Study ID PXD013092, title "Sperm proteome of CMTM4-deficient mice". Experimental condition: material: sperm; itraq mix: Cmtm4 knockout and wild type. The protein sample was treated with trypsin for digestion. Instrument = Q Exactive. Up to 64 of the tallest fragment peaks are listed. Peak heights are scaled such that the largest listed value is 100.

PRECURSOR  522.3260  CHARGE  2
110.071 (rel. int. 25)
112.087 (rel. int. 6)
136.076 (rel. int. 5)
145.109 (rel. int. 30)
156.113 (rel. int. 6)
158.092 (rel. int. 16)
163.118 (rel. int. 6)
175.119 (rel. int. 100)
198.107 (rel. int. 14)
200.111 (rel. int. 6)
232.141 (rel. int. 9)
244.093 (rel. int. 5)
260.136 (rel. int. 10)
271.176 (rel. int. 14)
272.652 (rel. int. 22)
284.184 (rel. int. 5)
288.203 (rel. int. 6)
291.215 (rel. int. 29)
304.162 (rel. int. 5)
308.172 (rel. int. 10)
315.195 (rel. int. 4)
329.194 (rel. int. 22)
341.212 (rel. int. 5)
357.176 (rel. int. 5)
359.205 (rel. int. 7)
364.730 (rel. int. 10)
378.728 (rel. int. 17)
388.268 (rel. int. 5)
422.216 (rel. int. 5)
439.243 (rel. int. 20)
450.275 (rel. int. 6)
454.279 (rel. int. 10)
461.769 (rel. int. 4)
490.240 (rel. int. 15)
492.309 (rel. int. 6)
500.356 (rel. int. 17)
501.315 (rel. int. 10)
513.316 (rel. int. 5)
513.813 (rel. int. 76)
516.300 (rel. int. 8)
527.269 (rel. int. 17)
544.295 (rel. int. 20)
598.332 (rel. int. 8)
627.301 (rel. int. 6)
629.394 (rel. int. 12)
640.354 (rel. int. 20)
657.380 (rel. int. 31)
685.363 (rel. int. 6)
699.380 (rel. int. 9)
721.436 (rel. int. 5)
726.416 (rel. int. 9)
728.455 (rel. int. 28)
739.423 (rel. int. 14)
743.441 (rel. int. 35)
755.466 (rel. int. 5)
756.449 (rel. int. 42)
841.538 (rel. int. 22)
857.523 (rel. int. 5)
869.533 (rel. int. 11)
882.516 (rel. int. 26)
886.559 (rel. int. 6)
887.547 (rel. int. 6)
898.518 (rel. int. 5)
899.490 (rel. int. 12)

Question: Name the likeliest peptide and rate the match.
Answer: [iTRAQ4plex]-RNELVIR (0.99)

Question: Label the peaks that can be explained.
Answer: 175.12 y1 | 288.20 y2 | 500.36 y4 | 629.39 y5 | 743.44 y6 | 544.30 b3 | 657.38 b4 | 329.19 b4 2+ | 756.45 b5 | 378.73 b5 2+ | 869.53 b6 | 158.09 y1-NH3 | 271.18 y2-NH3 | 726.42 y6-NH3 | 527.27 b3-NH3 | 640.35 b4-NH3 | 739.42 b5-NH3 | 516.30 a3 | 728.46 a5 | 841.54 a6 | 513.32 precursor-H2O 2+ | 513.81 precursor-NH3 2+ | 244.09 internal NE | 357.18 internal NEL | 112.09 immonium R-NH3 | 145.11 whole tag

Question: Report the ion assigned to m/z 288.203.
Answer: At m/z 288.203 the ion is y2, which denotes the last 2 residues (IR), charge 1+.

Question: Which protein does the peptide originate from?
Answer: Glucose-6-phosphate 1-dehydrogenase 2 (G6pd2, P97324), residues 387 to 393; number of other genes with the same peptide: 1.

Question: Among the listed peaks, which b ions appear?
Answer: b3, b4, b5 and b6.